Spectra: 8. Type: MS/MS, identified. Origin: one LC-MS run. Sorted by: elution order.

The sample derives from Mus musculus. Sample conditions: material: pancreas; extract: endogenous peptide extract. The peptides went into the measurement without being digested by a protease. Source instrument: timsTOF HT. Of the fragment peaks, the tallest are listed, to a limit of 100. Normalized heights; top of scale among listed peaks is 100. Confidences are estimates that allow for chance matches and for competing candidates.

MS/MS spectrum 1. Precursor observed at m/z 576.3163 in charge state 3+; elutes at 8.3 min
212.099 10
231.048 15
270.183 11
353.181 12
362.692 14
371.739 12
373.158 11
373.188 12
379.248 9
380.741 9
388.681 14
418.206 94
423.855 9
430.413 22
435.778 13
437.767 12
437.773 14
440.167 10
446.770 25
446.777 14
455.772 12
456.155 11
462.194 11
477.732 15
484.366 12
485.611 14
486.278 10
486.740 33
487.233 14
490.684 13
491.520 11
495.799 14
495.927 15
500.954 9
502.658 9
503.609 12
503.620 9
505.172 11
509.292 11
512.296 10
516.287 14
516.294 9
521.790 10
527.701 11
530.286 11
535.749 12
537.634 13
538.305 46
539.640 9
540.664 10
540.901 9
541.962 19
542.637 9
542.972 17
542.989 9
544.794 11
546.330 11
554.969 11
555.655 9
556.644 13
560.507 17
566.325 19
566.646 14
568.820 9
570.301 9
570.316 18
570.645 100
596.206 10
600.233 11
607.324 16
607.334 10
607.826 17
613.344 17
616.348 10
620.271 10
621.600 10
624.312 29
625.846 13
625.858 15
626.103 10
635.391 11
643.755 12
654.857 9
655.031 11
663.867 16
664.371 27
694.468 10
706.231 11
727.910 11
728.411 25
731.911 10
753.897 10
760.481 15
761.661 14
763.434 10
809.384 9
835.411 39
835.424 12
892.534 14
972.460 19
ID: NSAKIIKHPNFNSRT
ID confidence: 99%
Formula: C75H123N25O22
Fragment matches: 570.645 [precursor-NH3 3+], 418.206 [y7 2+], 538.305 [y14 3+], 835.411 [y7], 486.740 [y8 2+], 624.312 [y5], 446.770 [b8 2+], 972.460 [y8], 570.316 [precursor-H2O 3+], 607.826 [y10 2+ 13C], 663.867 [y11 2+], 607.324 [y10 2+], 477.732 [y8-H2O 2+], 625.858 [b11 2+], 485.611 [y12 3+], 892.534 [b8], 437.767 [b8-H2O 2+], 509.292 [y13 3+], 727.910 [y12 2+], 763.434 [y13 2+], 379.248 [int IKH], 654.857 [y11-H2O 2+]

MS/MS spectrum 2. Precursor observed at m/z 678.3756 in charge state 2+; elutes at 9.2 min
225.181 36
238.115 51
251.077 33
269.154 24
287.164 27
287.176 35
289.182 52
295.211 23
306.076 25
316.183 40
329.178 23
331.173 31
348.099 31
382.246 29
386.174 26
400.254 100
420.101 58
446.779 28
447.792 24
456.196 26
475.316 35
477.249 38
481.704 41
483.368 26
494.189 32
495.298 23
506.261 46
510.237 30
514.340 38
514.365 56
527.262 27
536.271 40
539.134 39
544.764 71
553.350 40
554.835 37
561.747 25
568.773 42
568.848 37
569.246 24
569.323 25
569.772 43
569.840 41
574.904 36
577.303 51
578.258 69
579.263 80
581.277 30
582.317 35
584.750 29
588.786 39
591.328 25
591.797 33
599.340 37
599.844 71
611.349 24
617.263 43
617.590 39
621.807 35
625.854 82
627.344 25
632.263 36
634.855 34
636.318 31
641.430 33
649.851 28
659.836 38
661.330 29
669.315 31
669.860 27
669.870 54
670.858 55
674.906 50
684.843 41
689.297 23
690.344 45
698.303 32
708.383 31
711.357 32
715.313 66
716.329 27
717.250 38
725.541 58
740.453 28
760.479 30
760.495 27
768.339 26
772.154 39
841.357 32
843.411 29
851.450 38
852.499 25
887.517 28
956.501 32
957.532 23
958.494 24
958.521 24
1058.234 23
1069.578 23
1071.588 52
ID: SAKIIKHPNFNS
ID confidence: 99%
Formula: C61H98N18O17
Fragment matches: 400.254 [b4], 625.854 [b11 2+], 578.258 [y5], 715.313 [y6], 599.340 [y10 2+], 287.176 [b3], 634.855 [y11 2+], 641.430 [b6], 956.501 [y8], 760.479 [b7-H2O], 843.411 [y7], 382.246 [b4-H2O], 669.860 [precursor-NH3 2+], 495.298 [b9 2+], 1069.578 [y9]

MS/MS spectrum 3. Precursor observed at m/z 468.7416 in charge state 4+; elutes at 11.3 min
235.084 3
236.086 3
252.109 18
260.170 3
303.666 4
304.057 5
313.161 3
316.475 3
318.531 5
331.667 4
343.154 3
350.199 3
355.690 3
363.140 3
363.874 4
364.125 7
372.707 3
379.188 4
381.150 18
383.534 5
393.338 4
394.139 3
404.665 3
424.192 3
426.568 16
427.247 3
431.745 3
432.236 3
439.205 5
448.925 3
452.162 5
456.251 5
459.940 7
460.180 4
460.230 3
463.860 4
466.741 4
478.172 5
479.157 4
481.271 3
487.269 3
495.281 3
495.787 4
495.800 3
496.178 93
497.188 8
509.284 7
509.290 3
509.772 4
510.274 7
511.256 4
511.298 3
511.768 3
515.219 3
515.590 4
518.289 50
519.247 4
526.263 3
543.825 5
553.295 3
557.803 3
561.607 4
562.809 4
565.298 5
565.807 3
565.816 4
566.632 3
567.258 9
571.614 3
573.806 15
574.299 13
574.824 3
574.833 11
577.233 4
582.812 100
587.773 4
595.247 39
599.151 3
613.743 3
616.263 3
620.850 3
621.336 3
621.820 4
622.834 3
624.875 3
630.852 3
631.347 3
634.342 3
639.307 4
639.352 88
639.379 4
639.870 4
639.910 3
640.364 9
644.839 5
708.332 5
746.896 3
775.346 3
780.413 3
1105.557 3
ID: HNEDVLEYKRRNGLE
ID confidence: 99%
Formula: C79H126N26O27
Fragment matches: 582.812 [y9 2+], 496.178 [b4], 639.352 [y10 2+], 518.289 [y8 2+], 595.247 [b5], 252.109 [b2], 381.150 [b3], 426.568 [y10 3+], 573.806 [y9-H2O 2+], 574.299 [y9-NH3 2+], 364.125 [b3-NH3], 509.284 [y8-H2O 2+], 708.332 [b6], 478.172 [b4-H2O], 577.233 [b5-H2O], 479.157 [b4-NH3], 509.772 [y8-NH3 2+], 363.140 [b3-H2O], 372.707 [y6 2+], 235.084 [b2-NH3]

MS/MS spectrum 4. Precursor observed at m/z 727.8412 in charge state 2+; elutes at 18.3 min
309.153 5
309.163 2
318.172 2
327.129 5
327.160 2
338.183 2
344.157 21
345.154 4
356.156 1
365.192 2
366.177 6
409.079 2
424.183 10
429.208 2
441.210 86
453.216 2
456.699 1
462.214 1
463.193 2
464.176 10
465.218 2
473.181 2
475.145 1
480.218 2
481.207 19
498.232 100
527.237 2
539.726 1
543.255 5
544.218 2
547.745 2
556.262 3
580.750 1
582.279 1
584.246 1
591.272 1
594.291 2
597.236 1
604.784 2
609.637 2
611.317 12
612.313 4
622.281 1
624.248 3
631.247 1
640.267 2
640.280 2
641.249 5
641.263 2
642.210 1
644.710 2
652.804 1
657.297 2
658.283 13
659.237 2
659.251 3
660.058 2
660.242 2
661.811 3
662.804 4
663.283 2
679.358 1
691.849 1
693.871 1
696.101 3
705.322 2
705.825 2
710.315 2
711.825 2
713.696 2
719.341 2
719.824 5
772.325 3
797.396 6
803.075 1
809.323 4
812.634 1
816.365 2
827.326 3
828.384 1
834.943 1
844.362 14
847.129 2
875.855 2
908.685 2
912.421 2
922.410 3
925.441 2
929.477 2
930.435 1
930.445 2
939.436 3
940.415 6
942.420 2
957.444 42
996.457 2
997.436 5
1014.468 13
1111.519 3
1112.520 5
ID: GKDQNDWIGPPNN
ID confidence: 99%
Formula: C62H91N19O22
Fragment matches: 498.232 [y5], 441.210 [y4], 957.444 [b8], 344.157 [y3], 481.207 [y5-NH3], 844.362 [b7], 1014.468 [b9], 658.283 [b6], 611.317 [y6], 424.183 [y4-NH3], 797.396 [y7], 366.177 [int GPPN], 940.415 [b8-NH3], 543.255 [b5], 641.249 [b6-NH3], 327.129 [y3-NH3], 997.436 [b9-NH3], 556.262 [b10 2+], 827.326 [b7-NH3], 1111.519 [b10], 661.811 [b12 2+], 939.436 [b8-H2O], 604.784 [b11 2+], 996.457 [b9-H2O], 594.291 [y6-NH3], 547.745 [b10-NH3 2+], 816.365 [a7], 544.218 [int QNDW], 429.208 [b4], 912.421 [y8], 640.267 [b6-H2O], 652.804 [b12-H2O 2+]

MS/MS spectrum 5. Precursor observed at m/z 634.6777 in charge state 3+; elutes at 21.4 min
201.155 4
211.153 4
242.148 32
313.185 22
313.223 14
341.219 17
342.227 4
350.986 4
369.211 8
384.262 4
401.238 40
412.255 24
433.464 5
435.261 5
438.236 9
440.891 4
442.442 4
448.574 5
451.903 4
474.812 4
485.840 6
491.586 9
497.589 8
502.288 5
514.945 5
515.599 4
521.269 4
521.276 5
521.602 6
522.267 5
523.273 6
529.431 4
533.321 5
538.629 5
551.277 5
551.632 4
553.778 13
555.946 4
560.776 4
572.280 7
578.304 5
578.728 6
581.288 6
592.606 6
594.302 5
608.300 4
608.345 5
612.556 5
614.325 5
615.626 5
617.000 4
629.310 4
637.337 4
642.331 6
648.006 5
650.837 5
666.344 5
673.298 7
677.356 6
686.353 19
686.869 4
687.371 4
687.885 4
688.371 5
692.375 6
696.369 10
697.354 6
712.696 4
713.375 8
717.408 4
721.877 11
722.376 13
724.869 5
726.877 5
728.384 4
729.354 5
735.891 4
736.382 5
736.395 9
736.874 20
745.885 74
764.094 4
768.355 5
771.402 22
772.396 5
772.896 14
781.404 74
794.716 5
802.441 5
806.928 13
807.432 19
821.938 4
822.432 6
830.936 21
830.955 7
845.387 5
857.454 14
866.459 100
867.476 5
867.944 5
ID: AVAVAPTSVHSSVGHTPIAT
ID confidence: 90%
Formula: C83H136N24O27
Fragment matches: 866.459 [y18 2+], 745.885 [y15 2+], 781.404 [y16 2+], 401.238 [y4], 242.148 [b3], 412.255 [b5], 830.936 [y17 2+], 736.874 [y15-H2O 2+], 341.219 [b4], 313.223 [a4], 857.454 [y18-H2O 2+], 553.778 [y11 2+], 696.369 [y7], 369.211 [int VAPT], 697.354 [y14 2+], 822.432 [y17-H2O 2+ 13C], 502.288 [y5], 522.267 [int PTSVH], 772.396 [y16-H2O 2+], 594.302 [y12-H2O 2+], 384.262 [a5], 821.938 [y17-H2O 2+]

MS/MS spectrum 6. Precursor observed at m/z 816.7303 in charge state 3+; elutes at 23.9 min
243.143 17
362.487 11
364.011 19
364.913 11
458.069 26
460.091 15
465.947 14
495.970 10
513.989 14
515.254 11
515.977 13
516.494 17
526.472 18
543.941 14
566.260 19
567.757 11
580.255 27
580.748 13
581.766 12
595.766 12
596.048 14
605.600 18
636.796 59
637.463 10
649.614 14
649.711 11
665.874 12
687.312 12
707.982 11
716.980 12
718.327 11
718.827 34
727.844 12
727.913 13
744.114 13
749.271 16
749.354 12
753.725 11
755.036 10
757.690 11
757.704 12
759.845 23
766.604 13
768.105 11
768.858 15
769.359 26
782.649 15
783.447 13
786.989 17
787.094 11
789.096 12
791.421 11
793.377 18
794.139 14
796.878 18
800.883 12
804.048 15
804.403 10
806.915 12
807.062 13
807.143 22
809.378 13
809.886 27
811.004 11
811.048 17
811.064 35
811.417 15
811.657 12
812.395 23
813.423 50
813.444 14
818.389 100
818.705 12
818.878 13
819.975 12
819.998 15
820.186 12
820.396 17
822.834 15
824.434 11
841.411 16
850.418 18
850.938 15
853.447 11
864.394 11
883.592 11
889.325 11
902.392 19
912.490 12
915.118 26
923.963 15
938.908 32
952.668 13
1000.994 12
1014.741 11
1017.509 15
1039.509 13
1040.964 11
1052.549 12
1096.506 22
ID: (+42.01)-SGGKYVDSEGHLYTVPIREQGN
ID confidence: 90%
Formula: C106H162N30O37
Fragment matches: 818.389 [b15 2+], 636.796 [b12 2+], 813.423 [y7], 809.886 [b15-NH3 2+], 580.255 [b11 2+], 769.359 [b14 2+ 13C], 759.845 [b14-H2O 2+], 850.418 [y15 2+], 811.048 [precursor-NH3 3+], 841.411 [y15-H2O 2+], 768.858 [b14 2+], 809.378 [b15-H2O 2+], 749.354 [b7], 806.915 [y14 2+], 912.490 [y8], 718.327 [b13 2+]

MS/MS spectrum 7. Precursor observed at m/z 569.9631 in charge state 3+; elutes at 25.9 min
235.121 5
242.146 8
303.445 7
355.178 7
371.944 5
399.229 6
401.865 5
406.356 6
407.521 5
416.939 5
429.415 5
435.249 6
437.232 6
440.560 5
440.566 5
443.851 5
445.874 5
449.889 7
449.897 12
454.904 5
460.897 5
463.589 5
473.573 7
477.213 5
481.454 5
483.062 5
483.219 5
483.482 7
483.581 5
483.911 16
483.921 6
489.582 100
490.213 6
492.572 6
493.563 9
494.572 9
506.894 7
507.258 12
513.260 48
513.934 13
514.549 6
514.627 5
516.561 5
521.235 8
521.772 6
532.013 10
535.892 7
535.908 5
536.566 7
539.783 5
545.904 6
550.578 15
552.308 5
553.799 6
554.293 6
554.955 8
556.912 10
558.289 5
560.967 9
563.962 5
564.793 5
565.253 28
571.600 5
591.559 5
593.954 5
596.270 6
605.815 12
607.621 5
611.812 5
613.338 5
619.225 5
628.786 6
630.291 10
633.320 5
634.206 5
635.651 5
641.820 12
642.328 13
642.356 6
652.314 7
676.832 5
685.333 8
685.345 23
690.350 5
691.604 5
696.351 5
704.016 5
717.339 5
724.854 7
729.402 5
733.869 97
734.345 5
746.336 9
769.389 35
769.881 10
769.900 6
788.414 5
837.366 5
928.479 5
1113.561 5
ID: GIAPSGPAGELKFEPHT
ID confidence: 90%
Formula: C77H118N20O24
Fragment matches: 489.582 [y14 3+], 733.869 [y14 2+], 513.260 [y15 3+], 769.389 [y15 2+], 685.345 [y13 2+], 641.820 [y12 2+], 630.291 [y5], 242.146 [b3], 724.854 [y14-H2O 2+], 633.320 [y12-NH3 2+], 564.793 [y10 2+], 676.832 [y13-NH3 2+], 483.219 [y4], 613.338 [b13 2+], 563.962 [precursor-H2O 3+], 690.350 [b9-H2O]

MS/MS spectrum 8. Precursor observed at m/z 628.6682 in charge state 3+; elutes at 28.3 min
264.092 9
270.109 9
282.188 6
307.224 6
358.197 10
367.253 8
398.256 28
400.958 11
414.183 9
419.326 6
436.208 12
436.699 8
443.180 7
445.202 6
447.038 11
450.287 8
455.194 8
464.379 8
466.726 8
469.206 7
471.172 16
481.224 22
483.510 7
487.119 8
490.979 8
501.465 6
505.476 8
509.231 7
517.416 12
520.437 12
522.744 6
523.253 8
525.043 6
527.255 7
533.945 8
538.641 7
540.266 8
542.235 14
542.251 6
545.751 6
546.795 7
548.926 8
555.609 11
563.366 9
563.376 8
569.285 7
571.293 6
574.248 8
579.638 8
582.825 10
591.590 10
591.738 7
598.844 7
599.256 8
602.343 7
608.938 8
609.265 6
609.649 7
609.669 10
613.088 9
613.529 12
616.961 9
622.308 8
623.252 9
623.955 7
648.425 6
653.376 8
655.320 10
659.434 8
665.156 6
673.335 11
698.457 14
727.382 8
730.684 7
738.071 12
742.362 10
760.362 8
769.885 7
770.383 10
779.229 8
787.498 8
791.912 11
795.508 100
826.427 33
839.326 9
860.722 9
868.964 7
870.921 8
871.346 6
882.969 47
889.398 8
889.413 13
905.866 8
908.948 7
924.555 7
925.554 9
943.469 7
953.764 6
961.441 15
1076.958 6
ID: FHSTSISEAEPPRVLIT
ID confidence: 99%
Formula: C84H134N22O27
Fragment matches: 795.508 [y7], 882.969 [b16 2+], 826.427 [b15 2+], 398.256 [y7 2+], 542.235 [b5-H2O], 698.457 [y6], 436.208 [b8-H2O 2+], 673.335 [b6], 791.912 [y15-NH3 2+], 655.320 [b6-H2O], 770.383 [b14 2+ 13C], 742.362 [b7-H2O], 563.366 [int PPRVL], 889.398 [b8], 760.362 [b7], 924.555 [y8], 868.964 [y16 2+], 769.885 [b14 2+], 445.202 [b8 2+]